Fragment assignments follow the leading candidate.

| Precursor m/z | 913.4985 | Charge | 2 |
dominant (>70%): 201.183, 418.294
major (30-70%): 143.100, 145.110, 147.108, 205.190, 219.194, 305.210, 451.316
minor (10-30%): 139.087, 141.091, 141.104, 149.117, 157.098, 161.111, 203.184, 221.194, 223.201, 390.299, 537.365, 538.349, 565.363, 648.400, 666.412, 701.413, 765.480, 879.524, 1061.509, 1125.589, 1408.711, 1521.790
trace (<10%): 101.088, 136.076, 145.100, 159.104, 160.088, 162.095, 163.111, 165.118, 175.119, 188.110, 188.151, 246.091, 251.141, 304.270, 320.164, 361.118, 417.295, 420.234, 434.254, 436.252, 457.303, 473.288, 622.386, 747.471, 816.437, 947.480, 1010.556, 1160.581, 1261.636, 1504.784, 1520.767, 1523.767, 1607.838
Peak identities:
- immonium Y, 136.076
- cleaved tag, 305.210
- NMD internal, 361.118
- a1, 390.299
- b1, 418.294
- y1, 451.316
- a2, 537.365
- y2, 538.349
- b2, 565.363
- b3-H2O, 648.400
- b3, 666.412
- y3, 701.413
- b4-H2O, 747.471
- b4, 765.480
- y4, 816.437
- b5, 879.524
- y5, 947.480
- b6, 1010.556
- y6, 1061.509
- b7, 1125.589
- y7, 1160.581
- y8, 1261.636
- y9, 1408.711
Match: [+304.2054]-LFTVNMDYSK[+304.2054]
Posterior probability: 99%
Modifications: an iTRAQ 8-plex tag on the N-terminus and an iTRAQ 8-plex tag on K10 | Elemental formula: C69[13C]14H132N18[15N]2O23S | Precursor error: -4.4 ppm | Cleavages seen: 9 of 9 | From protein: Cytochrome c oxidase subunit NDUFA4 (A0A3Q1FLI6) | Taxon: Acanthochromis polyacanthus | Residues the ladder does not order: none

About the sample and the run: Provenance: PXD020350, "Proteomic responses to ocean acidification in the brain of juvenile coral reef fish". Origin (species): Acanthochromis polyacanthus. The sample: material: whole brain; time: juvenile, 5 weeks old; extract: protein, tryptic peptides, SCX fractionated; mixed channels: control and elevated CO2 (short-term, long-term, inter-generational) for sensitive and tolerant parental phenotypes. Protease: trypsin. The spectra were recorded on Q Exactive HF.